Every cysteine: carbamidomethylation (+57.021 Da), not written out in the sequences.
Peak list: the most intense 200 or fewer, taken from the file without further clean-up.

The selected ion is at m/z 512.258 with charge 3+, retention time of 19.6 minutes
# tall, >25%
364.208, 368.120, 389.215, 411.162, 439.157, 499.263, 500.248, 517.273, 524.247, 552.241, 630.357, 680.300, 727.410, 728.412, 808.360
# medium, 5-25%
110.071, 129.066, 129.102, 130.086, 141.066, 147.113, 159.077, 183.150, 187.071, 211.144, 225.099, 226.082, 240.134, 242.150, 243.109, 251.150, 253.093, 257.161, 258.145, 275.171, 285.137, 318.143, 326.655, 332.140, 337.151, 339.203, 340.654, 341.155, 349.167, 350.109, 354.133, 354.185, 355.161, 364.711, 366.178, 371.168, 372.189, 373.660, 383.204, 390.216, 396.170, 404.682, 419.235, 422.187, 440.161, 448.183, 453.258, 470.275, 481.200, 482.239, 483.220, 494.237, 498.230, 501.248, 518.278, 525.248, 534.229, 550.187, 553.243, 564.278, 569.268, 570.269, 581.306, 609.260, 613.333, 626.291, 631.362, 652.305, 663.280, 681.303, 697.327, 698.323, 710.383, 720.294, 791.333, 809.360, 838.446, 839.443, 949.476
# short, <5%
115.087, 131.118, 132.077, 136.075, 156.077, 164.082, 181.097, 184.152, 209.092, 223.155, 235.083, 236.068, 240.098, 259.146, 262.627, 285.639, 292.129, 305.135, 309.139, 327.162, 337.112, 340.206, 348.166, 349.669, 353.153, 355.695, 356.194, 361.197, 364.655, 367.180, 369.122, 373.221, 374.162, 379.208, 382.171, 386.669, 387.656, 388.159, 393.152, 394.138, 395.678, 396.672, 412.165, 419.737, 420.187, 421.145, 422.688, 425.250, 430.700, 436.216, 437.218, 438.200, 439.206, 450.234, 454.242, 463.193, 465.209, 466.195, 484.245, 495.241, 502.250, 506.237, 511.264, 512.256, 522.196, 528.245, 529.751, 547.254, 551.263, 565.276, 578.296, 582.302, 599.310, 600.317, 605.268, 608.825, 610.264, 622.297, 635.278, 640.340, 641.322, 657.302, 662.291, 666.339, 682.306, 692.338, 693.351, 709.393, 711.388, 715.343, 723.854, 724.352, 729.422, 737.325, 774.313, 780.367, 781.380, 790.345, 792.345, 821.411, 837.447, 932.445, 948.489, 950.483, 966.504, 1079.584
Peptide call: ADDHLQQPLQNQK - 99%
Calculated monoisotopic mass: 1533.7536 Da
Backbone bonds with an ion: 10 of 12
Order not fixed by the main ion series: A1-D2, D3-H4
Annotation: 110.071: imm H, 129.102: y1-H2O, 130.086: y1-NH3, 147.113: y1, 159.077: a2, 183.150: int. PL-CO, 184.152: int. PL-CO iso1, 187.071: b2, 211.144: int. PL, 223.155: int. HL-CO, 225.099: int. DH-CO, 242.150: int. LQ, 243.109: int. QN, 251.150: int. HL, 253.093: int. DH, 257.161: y2-H2O, 258.145: y2-NH3, 259.146: y2-NH3 iso1, 275.171: y2, 332.140: b6-NH3 2+, 339.203: int. QPL, 340.206: int. QPL iso1, 340.654: b6 2+, 341.155: b6 2+ iso1, 355.695: y6-NH3 2+, 356.194: int. LQN, 364.208: y6 2+, 364.711: y6 2+ iso1, 366.178: int. DHL, 367.180: int. DHL iso1, 368.120: int. DDH, 369.122: int. DDH iso1, 371.168: int. QNQ, 372.189: y3-NH3, 379.208: int. HLQ, 389.215: y3, 390.216: y3 iso1, 395.678: b7-H2O 2+, 396.170: b7-NH3 2+, 396.672: b7-NH3 2+ iso1, 404.682: b7 2+, 411.162: a4, 412.165: a4 iso1, 421.145: b4-H2O, 439.157: b4, 440.161: b4 iso1, 450.234: y11 3+, 494.237: int. DHLQ, 495.241: int. DHLQ iso1, 499.263: y4-H2O, 500.248: y4-NH3, 501.248: y4-NH3 iso1, 502.250: y4-NH3 iso2, 512.256: p 3+, 517.273: y4, 518.278: y4 iso1, 524.247: a5, 525.248: a5 iso1, 534.229: b5-H2O, 552.241: b5, 553.243: b5 iso1, 581.306: int. PLQNQ, 608.825: y10-NH3 2+, 613.333: y5-NH3, 630.357: y5, 631.362: y5 iso1, 652.305: a6, 662.291: b6-H2O, 663.280: b6-NH3, 666.339: y11-NH3 2+, 680.300: b6, 681.303: b6 iso1, 682.306: b6 iso2, 710.383: y6-NH3, 711.388: y6-NH3 iso1, 723.854: y12-NH3 2+, 724.352: y12-NH3 2+ iso1, 727.410: y6, 728.412: y6 iso1, 780.367: a7, 790.345: b7-H2O, 791.333: b7-NH3, 808.360: b7, 809.360: b7 iso1, 838.446: y7-NH3, 839.443: y7-NH3 iso1, 966.504: y8-NH3, 1079.584: y9-NH3

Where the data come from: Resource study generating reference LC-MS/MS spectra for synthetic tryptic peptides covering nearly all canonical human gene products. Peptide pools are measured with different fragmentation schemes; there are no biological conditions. Sample details: run type: standard. The data were collected using HCD fragmentation. Source: synthetic peptides.